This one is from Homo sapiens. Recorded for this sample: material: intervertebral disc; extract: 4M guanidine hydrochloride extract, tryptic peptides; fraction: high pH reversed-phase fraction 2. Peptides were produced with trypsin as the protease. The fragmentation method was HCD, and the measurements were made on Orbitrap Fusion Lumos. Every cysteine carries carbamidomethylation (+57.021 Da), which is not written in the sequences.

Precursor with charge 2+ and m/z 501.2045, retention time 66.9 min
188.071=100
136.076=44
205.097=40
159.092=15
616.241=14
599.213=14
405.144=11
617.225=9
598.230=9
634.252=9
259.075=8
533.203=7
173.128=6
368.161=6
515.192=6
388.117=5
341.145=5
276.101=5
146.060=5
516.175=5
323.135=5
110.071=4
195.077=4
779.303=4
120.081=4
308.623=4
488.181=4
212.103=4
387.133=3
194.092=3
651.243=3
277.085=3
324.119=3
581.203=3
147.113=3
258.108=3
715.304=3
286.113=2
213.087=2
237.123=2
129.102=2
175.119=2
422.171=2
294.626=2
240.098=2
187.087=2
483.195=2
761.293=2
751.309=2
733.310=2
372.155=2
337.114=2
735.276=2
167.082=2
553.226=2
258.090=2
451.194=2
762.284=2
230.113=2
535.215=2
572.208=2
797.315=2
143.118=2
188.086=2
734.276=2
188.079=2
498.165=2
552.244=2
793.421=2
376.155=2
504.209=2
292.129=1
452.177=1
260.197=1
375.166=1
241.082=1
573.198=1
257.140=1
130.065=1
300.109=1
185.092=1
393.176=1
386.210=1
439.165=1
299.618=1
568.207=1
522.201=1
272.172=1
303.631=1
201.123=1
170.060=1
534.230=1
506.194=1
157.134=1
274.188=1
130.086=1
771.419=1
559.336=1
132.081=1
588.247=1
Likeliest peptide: QM(ox)EQTYW (confident, 99%)
Modified residues: oxidation on M2
Formula: C44H60N10O15S
Monoisotopic mass: 1000.3960 Da
Share of listed intensity explained: 46%
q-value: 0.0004
Protein's organism: Homo sapiens
Measured neutral mass: 1000.394 Da
Residues whose order the peaks leave open: Q1-M2
Fragment matches: 136.076 immonium Y, 159.092 immonium W, 187.087 y1-H2O, 205.097 y1, 212.103 b2-CH4SO, 230.113 int QT, 240.098 int EQ-H2O, 258.090 b2-H2O, 258.108 int EQ, 259.075 b2-NH3, 276.101 b2, 277.085 int M(ox)E, 341.145 b3-CH4SO, 368.161 y2, 375.166 int QTY-H2O, 387.133 b3-H2O, 388.117 b3-NH3, 393.176 int QTY, 405.144 b3, 451.194 y3-H2O, 506.194 int M(ox)EQT, 515.192 b4-H2O, 516.175 b4-NH3, 533.203 b4, 616.241 b5-H2O, 617.225 b5-NH3, 634.252 b5, 733.310 b6-CH4SO, 779.303 b6-H2O, 797.315 b6